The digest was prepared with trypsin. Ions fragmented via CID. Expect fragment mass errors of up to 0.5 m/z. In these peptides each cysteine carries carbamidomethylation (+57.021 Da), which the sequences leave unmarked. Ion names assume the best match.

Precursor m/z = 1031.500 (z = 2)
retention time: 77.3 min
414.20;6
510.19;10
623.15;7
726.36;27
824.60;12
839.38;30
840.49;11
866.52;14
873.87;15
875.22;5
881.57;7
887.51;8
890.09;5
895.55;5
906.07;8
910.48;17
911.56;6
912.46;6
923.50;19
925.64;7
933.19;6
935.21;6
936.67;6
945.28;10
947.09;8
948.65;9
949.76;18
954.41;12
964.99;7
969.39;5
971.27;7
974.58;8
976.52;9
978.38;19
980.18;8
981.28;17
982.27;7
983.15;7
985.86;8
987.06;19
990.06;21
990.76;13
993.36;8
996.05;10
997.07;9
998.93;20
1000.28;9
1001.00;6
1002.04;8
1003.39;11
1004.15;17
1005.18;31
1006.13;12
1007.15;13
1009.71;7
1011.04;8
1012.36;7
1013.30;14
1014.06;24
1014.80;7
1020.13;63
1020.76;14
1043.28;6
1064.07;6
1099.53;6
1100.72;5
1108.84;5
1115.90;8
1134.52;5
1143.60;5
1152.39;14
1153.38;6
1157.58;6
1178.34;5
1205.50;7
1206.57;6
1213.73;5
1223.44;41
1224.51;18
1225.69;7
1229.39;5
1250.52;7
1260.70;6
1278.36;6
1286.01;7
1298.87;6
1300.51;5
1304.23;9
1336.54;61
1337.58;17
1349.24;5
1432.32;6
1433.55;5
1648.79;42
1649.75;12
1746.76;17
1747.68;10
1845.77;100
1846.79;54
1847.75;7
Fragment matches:
mz,ion
726.36,y7
839.38,y8
910.48,y9
1648.79,y17
414.20,b4
1152.39,b12
1223.44,b13
1336.54,b14
1433.55,b15
1746.76,b18
1845.77,b19
993.36,b10-NH3
1134.52,b12-H2O
1205.50,b13-H2O
840.49,y8 13C
911.56,y9 13C
1153.38,b12 13C
1224.51,b13 13C
1337.58,b14 13C
1649.75,y17 13C
1747.68,b18 13C
1846.79,b19 13C
Suggested sequence: NAEVPDDDGPAAALPDVVVPT (confidence 0.99)
Modifications: none | Molecular formula: C89H140N22O34 | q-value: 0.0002